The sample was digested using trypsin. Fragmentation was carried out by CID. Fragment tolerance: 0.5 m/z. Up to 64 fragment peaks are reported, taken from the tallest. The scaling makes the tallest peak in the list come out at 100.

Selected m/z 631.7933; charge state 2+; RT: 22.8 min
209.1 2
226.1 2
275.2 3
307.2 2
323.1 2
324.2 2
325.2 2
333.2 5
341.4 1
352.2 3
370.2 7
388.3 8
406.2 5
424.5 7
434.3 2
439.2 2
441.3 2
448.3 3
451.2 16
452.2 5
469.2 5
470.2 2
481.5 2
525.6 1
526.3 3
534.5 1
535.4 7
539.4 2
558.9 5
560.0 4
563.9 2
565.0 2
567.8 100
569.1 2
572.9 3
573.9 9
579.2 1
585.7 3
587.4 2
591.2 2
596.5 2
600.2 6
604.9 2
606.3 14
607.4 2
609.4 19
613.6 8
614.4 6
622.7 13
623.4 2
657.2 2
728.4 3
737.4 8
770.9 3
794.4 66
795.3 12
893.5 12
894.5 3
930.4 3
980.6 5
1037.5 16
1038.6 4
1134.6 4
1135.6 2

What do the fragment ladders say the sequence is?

The 2+ precursor ion, m/z 631.7933, has neutral mass 1261.572 Da.

y series, reading in from the C-terminus, initial value water plus a proton (19.018):
y 333.2: +314.2 = a gap that may be K/Q + W (this step gives no order)
y 448.3: +115.1 = D
y 535.4: +87.1 = S
y 606.3: +70.9 = A
y 737.4: +131.1 = M
y 794.4: +57.0 = G
y 893.5: +99.1 = V
y 1037.5: +144.0 = a gap that may be G + S (this step gives no order)
y 1134.6: +97.1 = P
MH+ minus the last y ion: 128.0 = A with the terminal +57.02

Start at 1.007 (a proton) and follow the b series from the N-terminus:
b 370.2: +369.2 = unidentified residues
b 469.2: +99.0 = V
b 526.3: +57.1 = G
b 728.4: +202.1 = a gap that may be A + M, or D + S, or T + T (this step gives no order)
b 930.4: +202.0 = a gap that may be A + M, or D + S, or T + T (this step gives no order)
What remains between the final b ion and the whole peptide (MH+, less water)? 314.2 = a gap that may be K/Q + W (this step gives no order)

Partial sequence: [Carbamidomethyl]-AP{144.0}VGMASD{314.2}.

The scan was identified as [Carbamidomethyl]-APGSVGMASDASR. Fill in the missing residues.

144.0 Da is GS, whose residues add up to 144.053.
314.2 Da is ASR, whose residues add up to 314.170.
The peptide's calculated mass is 1261.572 Da.

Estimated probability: 0.85
Peaks accounted for: 333.2 y3 | 352.2 b4-H2O | 370.2 b4 | 441.3 a5 | 448.3 y4 | 451.2 b5-H2O | 469.2 b5 | 470.2 b5 13C | 526.3 b6 | 535.4 y5 | 567.8 y12++ | 606.3 y6 | 607.4 y6 13C | 622.7 precursor-H2O++ | 728.4 b8 | 737.4 y7 | 794.4 y8 | 795.3 y8 13C | 893.5 y9 | 894.5 y9 13C | 930.4 b10 | 1037.5 y11 | 1038.6 y11 13C | 1134.6 y12 | 1135.6 y12 13C